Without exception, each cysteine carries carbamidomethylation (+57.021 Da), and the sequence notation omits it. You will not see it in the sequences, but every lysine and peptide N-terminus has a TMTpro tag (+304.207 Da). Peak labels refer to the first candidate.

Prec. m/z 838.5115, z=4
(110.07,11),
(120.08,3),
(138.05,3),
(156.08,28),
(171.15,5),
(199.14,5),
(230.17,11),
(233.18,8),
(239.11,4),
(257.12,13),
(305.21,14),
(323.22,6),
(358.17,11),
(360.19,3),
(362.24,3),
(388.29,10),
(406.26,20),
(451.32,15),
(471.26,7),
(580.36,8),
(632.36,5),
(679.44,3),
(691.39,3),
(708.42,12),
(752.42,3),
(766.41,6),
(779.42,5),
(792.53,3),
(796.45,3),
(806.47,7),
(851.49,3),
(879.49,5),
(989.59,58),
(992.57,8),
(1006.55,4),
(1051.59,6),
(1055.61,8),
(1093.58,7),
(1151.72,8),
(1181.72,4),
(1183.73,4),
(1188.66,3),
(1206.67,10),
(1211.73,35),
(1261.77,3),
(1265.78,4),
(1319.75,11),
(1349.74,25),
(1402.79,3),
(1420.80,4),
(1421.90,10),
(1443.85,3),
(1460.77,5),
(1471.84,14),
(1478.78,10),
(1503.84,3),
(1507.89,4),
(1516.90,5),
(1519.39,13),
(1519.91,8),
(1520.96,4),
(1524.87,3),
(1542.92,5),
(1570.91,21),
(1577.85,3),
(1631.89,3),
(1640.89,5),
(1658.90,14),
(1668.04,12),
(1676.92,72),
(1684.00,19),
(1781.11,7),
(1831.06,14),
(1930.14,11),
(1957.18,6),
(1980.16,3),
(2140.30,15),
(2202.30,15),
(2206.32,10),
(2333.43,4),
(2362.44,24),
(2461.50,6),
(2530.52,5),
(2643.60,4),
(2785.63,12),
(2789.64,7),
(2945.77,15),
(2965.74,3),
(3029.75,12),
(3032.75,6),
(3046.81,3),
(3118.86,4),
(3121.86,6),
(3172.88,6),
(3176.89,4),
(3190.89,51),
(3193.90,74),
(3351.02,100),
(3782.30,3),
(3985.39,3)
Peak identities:
451.32 y1 +K
580.36 y2 +E
708.42 y3 +Q
989.59 y6 +PAI
1421.90 y7 +K
1520.96 y8 +V
1668.04 y9 +F
1781.11 y10 +I
2140.30 y13 +PYV
2945.77 y17
406.26 b1 +T
632.36 b3 +PE
779.42 b4 +F
1211.73 b5 +K
1471.84 b7 +PY
1570.91 b8 +V
1684.00 b9 +I
1831.06 b10 +F
1930.14 b11 +V
2362.44 b12 +K
1181.72 b12^2
2530.52 b14 +PA
2643.60 b15 +I
691.39 y3-NH3
1183.73 a5
1443.85 a7
1542.92 a8
3351.02 p
360.19 int. PYV
679.44 int. FVK
792.53 int. IFVK
806.47 int. PEFK
120.08 immonium F
305.21 intact tag
Proposed peptide: TPEFKPYVIFVKPAIQEK (near certain, 99%)
Precursor error: +0.3 ppm | Bond coverage: 14 of 17 | Source protein: MAGUK p55 subfamily member 3 (Mpp3, O88954) | Location: 493-510 | Organism: Rattus norvegicus | Precursor neutral mass: 3350.017 Da

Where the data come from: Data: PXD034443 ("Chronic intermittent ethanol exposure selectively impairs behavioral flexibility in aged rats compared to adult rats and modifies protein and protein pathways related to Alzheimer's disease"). Source organism: Rattus norvegicus. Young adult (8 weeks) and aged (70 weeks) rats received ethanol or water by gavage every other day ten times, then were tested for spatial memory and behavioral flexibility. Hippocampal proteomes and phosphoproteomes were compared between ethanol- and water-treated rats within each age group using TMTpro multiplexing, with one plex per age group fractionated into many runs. Sample details: material: hippocampus; time: aged (70 weeks old at start); tmt mix: ethanol gavage and water gavage rats; fraction: 23. Proteolysis was carried out with trypsin. The data come from Q Exactive HF.